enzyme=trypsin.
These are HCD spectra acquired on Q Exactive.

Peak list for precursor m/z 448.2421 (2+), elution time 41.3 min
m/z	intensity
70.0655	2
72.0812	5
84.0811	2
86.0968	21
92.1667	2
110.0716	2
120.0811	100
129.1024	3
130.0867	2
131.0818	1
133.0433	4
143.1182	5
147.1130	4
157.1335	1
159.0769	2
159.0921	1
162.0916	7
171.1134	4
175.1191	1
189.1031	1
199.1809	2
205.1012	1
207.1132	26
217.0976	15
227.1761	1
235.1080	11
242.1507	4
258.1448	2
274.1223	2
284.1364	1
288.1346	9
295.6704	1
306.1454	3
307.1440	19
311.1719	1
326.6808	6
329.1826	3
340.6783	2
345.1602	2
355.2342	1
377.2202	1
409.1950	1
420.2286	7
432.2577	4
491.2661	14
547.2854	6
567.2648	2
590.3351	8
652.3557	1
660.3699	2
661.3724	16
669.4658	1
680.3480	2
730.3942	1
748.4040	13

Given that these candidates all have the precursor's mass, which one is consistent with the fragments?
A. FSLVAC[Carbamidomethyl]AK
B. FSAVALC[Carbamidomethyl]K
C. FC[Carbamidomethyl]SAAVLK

Which one? B, FSAVALC[Carbamidomethyl]K. Matched b and y ions stand at 4 for A, 10 for B and 2 for C.

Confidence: 99%
Interpreted peaks: {"y1": 147.1130, "y2": 307.1440, "y3": 420.2286, "y4": 491.2661, "y5": 590.3351, "y5²⁺": 295.6704, "y6": 661.3724, "y7": 748.4040, "b2": 235.1080, "b3": 306.1454, "y1-H2O": 129.1024, "y1-NH3": 130.0867, "y7-H2O": 730.3942, "b2-H2O": 217.0976, "b3-H2O": 288.1346, "a2": 207.1132, "int. SA-CO": 131.0818, "int. AV-CO": 143.1182, "int. SA": 159.0769, "int. AV": 171.1134, "int. AVA": 242.1507, "int. SAV": 258.1448, "int. LC[Carbamidomethyl]": 274.1223, "int. SAVA": 329.1826, "int. ALC[Carbamidomethyl]": 345.1602, "int. AVAL": 355.2342, "Imm-V": 72.0812, "Imm-K-NH3": 84.0811, "Imm-L/I": 86.0968, "Imm-F": 120.0811, "Imm-C(cam)": 133.0433}